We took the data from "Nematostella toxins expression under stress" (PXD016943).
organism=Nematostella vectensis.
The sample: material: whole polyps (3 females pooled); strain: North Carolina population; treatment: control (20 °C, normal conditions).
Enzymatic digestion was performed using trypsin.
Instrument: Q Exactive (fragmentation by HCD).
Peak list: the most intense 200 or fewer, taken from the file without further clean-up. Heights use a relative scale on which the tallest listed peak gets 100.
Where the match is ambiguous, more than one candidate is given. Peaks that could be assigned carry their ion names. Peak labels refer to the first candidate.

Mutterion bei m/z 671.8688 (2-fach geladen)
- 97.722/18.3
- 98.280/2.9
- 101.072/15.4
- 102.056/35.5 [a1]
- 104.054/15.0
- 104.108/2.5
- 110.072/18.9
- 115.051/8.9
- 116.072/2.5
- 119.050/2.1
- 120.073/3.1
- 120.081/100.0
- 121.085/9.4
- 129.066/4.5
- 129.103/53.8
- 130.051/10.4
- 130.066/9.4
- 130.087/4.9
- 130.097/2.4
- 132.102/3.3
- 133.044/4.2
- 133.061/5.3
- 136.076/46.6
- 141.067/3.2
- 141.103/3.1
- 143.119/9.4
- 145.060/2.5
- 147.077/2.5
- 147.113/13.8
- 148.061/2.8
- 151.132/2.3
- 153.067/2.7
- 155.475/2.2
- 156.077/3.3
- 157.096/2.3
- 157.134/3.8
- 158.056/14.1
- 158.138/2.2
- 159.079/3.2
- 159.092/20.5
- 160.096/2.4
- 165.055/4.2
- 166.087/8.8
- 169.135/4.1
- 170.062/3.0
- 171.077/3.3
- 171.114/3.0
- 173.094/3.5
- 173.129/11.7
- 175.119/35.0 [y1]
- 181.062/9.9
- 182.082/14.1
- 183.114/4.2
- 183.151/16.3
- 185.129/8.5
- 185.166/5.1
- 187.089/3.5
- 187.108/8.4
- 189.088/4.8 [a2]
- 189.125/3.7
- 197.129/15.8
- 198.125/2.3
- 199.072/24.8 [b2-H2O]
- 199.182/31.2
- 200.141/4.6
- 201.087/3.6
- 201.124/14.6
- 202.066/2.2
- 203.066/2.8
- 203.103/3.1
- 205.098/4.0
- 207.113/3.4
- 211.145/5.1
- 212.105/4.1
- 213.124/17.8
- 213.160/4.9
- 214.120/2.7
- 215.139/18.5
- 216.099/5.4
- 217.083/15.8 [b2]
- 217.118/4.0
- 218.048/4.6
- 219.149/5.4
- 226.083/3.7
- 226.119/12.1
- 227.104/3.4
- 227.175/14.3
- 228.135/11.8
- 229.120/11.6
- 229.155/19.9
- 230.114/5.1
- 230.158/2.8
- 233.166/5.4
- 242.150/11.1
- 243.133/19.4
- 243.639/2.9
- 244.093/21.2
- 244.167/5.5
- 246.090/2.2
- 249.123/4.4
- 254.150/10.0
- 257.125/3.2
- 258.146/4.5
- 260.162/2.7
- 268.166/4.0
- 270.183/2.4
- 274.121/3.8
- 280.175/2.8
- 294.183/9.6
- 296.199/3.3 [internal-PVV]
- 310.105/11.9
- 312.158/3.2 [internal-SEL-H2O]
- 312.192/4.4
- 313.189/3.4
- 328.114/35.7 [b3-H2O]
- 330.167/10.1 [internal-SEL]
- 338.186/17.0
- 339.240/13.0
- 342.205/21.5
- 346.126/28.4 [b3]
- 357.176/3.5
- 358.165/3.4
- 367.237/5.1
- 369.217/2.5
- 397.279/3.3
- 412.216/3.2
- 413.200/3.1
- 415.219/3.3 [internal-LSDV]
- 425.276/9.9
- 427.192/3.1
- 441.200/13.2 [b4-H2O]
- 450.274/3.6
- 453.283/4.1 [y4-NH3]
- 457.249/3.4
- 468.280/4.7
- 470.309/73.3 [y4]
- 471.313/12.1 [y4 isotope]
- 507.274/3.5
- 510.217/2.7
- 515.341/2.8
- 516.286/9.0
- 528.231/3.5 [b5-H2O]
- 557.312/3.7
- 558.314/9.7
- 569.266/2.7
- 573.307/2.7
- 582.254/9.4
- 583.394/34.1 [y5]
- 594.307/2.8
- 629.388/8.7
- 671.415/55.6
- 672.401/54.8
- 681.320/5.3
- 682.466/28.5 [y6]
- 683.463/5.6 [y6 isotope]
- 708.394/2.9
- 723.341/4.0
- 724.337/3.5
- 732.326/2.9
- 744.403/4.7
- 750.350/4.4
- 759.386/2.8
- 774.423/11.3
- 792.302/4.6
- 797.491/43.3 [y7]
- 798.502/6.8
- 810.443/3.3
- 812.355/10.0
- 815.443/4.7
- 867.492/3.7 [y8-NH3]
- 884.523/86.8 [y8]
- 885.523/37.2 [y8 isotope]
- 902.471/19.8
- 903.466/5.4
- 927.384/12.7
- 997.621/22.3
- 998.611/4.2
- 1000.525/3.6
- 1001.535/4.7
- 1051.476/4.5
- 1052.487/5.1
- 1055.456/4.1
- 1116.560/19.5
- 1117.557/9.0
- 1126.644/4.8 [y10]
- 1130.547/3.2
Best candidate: ESELSDVIPVVR
Confidence: 99%
Error: +6.7 ppm; Share of listed intensity explained: 28%; Bond coverage: 8 of 11; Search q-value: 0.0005; Source protein: Eukaryotic translation initiation factor 6 (EIF6, A7RHF7); Residues: 39-50; Protein's organism: Nematostella vectensis; Observed mass: 1341.723 Da; Stretches of unproven order: E1-S2, P9-V11